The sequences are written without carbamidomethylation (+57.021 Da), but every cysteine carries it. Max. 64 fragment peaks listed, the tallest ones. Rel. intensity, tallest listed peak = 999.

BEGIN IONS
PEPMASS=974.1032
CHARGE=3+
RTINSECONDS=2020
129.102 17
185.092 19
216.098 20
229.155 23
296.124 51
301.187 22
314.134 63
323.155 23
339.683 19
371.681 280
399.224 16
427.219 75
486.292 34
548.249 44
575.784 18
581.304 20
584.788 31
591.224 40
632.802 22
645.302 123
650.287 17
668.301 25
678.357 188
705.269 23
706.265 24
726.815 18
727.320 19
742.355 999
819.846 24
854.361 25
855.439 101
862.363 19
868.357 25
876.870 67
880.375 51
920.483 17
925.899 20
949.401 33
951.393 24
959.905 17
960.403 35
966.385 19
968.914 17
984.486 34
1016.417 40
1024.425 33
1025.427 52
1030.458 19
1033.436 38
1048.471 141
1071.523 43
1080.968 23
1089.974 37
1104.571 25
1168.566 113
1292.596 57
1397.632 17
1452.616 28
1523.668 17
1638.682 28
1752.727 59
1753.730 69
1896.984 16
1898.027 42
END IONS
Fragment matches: 548.249 -> y4; 645.302 -> y5 +P; 323.155 -> y5 2+; 742.355 -> y6 +P; 371.681 -> y6 2+; 855.439 -> y7 +L; 984.486 -> y8 +E; 1071.523 -> y9 +S; 1168.566 -> y10 +P; 584.788 -> y10 2+; 1397.632 -> y12 +DN; 668.301 -> b7; 880.375 -> b9 +PD; 1048.471 -> b11 +PA; 1292.596 -> b13 +PF; 1452.616 -> b14 +C; 726.815 -> b14 2+; 1523.668 -> b15 +A; 1638.682 -> b16 +D; 819.846 -> b16 2+; 1752.727 -> b17 +N; 876.870 -> b17 2+; 968.914 -> b19 2+ +PS; 1033.436 -> b20 2+ +E; 1089.974 -> b21 2+ +L; 581.304 -> y5-CH4SO; 678.357 -> y6-CH4SO; 339.683 -> y6-CH4SO 2+; 920.483 -> y8-CH4SO; 1104.571 -> y10-CH4SO; 575.784 -> y10-H2O 2+; 632.802 -> y11-H2O 2+; 650.287 -> b7-H2O; 862.363 -> b9-H2O; 1030.458 -> b11-H2O; 868.357 -> b17-NH3 2+; 959.905 -> b19-H2O 2+; 960.403 -> b19-NH3 2+; 1024.425 -> b20-H2O 2+; 1080.968 -> b21-H2O 2+; 185.092 -> int PS; 296.124 -> int PSE-H2O; 314.134 -> int PSE; 427.219 -> int PSEL; 591.224 -> int PFCAD; 705.269 -> int PFCADN; 727.320 -> b14 2+ iso1; 1753.730 -> b17 iso1
Proposed sequence: VSAEGSHPDPAPFCADNPSELPPPM[Oxidation]ER
ID confidence: 98%
Competing matches: none close
Elemental formula: C124H186N34O44S2
Theoretical neutral mass: 2919.2804 Da
Bonds covered: 14 of 26
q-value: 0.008
From protein: Segment polarity protein dishevelled homolog DVL-3 (DVL3, Q92997)
Organism: Homo sapiens
Measured neutral mass: 2919.288 Da
Order not shown by the fragments: V1-H7, P8-D9, P10-A11, P12-F13, P24-R27

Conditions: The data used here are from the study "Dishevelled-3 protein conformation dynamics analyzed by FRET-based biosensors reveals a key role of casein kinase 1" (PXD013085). The biological source of the sample is Homo sapiens. FLAG-DVL3 immunoprecipitation from HEK293, SDS-PAGE band excision, trypsin then chymotrypsin digestion; 1/10 analysed directly, rest TiO2 phosphopeptide-enriched; nanoLC C18 65 min gradient, Orbitrap Elite or Fusion Lumos, DDA HCD. The sample: strain: HEK293; material: immunoprecipitated FLAG-DVL3 gel band from cells; genotype: FLAG-DVL3 overexpression; extract: TiO2 phosphopeptide enrichment; method: nanoLC-MS/MS DDA HCD, 65 min gradient. Protease for the digest: trypsin. The data were collected using HCD fragmentation.